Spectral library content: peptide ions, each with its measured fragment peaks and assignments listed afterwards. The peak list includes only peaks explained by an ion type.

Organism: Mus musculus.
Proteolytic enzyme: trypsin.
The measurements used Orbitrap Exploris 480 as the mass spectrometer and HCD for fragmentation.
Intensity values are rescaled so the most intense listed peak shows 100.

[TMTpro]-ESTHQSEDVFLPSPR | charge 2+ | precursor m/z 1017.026
255.15/21 [y(2)-NH3]
272.17/15 [y(2)]
406.27/12 [a(1)]
434.26/33 [b(1)]
439.23/18 [y(4)-NH3]
456.26/32 [y(4)]
569.34/19 [y(5)]
594.35/14 [a(3)]
609.79/56 [b(8)++]
659.32/12 [b(9)++]
731.41/15 [a(4)]
759.40/15 [b(4)]
815.48/100 [y(7)]
930.51/22 [y(8)]
1008.52/19 [prec-NH3++]
1103.54/16 [b(7)]
1146.59/37 [y(10)]
1218.57/22 [b(8)]
1411.71/28 [y(12)]
1464.71/15 [b(10)]
1512.76/17 [y(13)]
1577.78/12 [b(11)]
1578.78/16 [b(11) M+1]
1599.79/31 [y(14)]
Estimated probability: 0.99

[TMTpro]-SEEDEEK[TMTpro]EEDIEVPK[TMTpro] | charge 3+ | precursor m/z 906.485
305.22/18 [tag ion]
358.16/4 [int. EDI]
392.25/7 [b(1)]
451.32/29 [y(1)]
521.29/4 [b(2)]
548.38/100 [y(2)]
647.44/17 [y(3)]
650.33/7 [b(3)]
758.47/6 [y(4)-H2O]
765.36/17 [b(4)]
776.49/10 [y(4)]
792.90/9 [b(8)++]
889.57/11 [y(5)]
894.40/5 [b(5)]
900.81/5 [prec-NH3+++]
914.94/37 [b(10)++]
1023.45/8 [b(6)]
1036.00/38 [b(12)++]
1085.54/11 [b(13)++]
Estimated probability: 0.99